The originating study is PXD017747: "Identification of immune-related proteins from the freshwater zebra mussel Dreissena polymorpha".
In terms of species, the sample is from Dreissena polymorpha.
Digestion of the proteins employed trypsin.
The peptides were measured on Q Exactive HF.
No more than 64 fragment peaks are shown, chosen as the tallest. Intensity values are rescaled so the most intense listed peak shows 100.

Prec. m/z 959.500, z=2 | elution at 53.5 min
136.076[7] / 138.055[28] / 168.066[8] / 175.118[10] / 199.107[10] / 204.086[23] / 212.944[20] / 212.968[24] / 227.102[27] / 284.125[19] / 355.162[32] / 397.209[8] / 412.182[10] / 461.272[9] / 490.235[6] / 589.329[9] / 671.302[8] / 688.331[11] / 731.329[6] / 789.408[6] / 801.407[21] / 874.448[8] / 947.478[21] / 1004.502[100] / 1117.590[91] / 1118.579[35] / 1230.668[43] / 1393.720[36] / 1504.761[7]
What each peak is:
ion	m/z
y4	461.272
y5 +Q	589.329
y7 +AE	789.408
y9 +GT	947.478
y10 +G	1004.502
y11 +L	1117.590
y12 +I	1230.668
y13 +Y	1393.720
y16(2+) +PEQ	874.448
b4	397.209
b6 +QY	688.331
b7 +I	801.407
y14-NH3	1504.761
b6-NH3	671.302
internal PE-CO	199.107
internal PE	227.102
internal GPE	284.125
internal PEQ	355.162
internal GPEQ	412.182
imm. Y	136.076
Best hit: LGPEQYILGGTAEQGKEK
Reliability: very strong, 99%
Modifications: none; Theoretical neutral mass: 1916.9844 Da; Cleavages seen: 10 of 17; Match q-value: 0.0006; Observed mass: 1916.985 Da; Order not shown by the fragments: L1-G2, P3-E4, G10-T11, A12-E13, G15-K18